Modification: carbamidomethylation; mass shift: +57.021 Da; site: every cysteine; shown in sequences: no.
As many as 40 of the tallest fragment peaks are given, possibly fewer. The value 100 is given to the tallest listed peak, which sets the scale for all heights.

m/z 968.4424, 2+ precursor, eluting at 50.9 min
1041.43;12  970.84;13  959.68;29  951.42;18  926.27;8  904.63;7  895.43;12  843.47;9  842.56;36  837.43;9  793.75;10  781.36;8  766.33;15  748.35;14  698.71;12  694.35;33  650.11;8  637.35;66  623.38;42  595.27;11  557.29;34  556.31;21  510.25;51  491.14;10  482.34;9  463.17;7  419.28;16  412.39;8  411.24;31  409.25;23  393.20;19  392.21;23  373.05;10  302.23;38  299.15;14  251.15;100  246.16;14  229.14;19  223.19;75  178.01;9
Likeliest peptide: HLCVLASNCDEPMYVK
Probability correct: 0.99
Other contenders: none found
Calculated monoisotopic mass: 1934.8689 Da
Backbone bonds with an ion: 11 of 15
Source protein: Small ribosomal subunit protein eS12 (Rps12, P63323)
Measured neutral mass: 1934.870 Da
Termini: one end was not made by the enzyme
Fragment matches:
251.15	b2
223.19	a2
637.35	y5
510.25	b4
623.38	b5
694.35	b6
411.24	b3
959.68	prec-H2O++
392.21	y3-NH3
409.25	y3
229.14	y2-NH3
766.33	y6
748.35	y6-H2O
246.16	y2
895.43	b8
1041.43	y8
595.27	a5
482.34	a4
412.39	b3 iso1
781.36	b7
650.11	b11++

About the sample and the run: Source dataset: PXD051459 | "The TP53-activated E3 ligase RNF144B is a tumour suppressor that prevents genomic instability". Species: Mus musculus. Sample conditions: material: oncogene-expressing (E1A, HRas G12V) mouse embryonic fibroblasts; genotype: control shRNA (Renilla); medium: DMEM with 10% FBS. Proteolysis was carried out with trypsin. Acquired on Orbitrap Eclipse with HCD. Fragment tolerance: 0.5 m/z.